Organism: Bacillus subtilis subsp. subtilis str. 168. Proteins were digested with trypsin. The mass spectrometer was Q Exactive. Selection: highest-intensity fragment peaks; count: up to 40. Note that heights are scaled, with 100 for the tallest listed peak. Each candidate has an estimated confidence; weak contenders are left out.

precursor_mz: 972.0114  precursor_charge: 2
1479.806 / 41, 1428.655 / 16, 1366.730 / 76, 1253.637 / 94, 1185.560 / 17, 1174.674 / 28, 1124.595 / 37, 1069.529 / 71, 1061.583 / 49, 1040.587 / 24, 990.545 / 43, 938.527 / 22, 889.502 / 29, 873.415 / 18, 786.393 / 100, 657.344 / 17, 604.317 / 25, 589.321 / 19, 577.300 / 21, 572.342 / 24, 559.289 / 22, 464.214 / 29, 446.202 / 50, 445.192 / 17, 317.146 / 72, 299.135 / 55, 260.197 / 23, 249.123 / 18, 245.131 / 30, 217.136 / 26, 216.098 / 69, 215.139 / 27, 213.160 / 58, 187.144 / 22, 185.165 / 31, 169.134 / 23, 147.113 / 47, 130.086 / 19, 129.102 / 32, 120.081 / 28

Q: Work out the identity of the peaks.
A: immonium F at 120.081, y1-H2O at 129.102, y1-NH3 at 130.086, y1 at 147.113, int. LV-CO at 185.165, int. LV at 213.160, b2 at 216.098, int. TF at 249.123, y2 at 260.197, b3-H2O at 299.135, b3 at 317.146, b4-H2O at 446.202, b4 at 464.214, b5-H2O at 559.289, b5 at 577.300, y5 at 589.321, y8 at 938.527, y10 at 1124.595, y11 at 1253.637, y12 at 1366.730, y13 at 1479.806

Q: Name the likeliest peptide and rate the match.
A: TNTFLIEGEHLVEEALK [confident]

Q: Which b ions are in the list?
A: b2, b3, b4 and b5.

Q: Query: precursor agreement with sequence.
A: The m/z calculates to 972.0097, so the error is +1.8 ppm.

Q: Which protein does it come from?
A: 23S rRNA (guanosine(2553)-2'-O)-methyltransferase RlmP (rlmP, P94538), residues 27 to 43.